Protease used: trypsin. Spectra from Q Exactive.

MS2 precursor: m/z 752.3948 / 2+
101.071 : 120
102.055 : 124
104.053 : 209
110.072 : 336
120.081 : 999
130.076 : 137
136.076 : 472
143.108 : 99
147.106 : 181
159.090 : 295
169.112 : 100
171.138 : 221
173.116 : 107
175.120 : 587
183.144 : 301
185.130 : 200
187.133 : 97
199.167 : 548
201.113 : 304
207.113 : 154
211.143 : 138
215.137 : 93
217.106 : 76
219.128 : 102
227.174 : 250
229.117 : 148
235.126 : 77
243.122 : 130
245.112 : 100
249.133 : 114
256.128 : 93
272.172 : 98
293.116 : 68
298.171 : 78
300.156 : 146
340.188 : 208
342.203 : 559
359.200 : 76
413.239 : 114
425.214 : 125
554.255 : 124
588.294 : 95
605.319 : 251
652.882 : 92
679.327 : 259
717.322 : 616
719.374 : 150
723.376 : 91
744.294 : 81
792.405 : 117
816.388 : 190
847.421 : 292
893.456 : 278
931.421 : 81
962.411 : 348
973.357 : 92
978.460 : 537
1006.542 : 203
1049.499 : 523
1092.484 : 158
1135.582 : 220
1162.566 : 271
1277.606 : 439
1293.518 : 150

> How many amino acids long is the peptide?
It has 13 residues.

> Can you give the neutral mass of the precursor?
Using (m/z − 1.00728) × 2, the mass is 1502.775 Da.

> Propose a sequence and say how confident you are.
GTPLEITLPFEMR
Match probability: 98%
Close rivals: none in contention

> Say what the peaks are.
102.055 -> imm. E | 104.053 -> imm. M | 120.081 -> imm. F | 175.120 -> y1 | 256.128 -> b3 | 340.188 -> int. PLE | 679.327 -> y5 | 792.405 -> y6 | 893.456 -> y7 | 1006.542 -> y8 | 1135.582 -> y9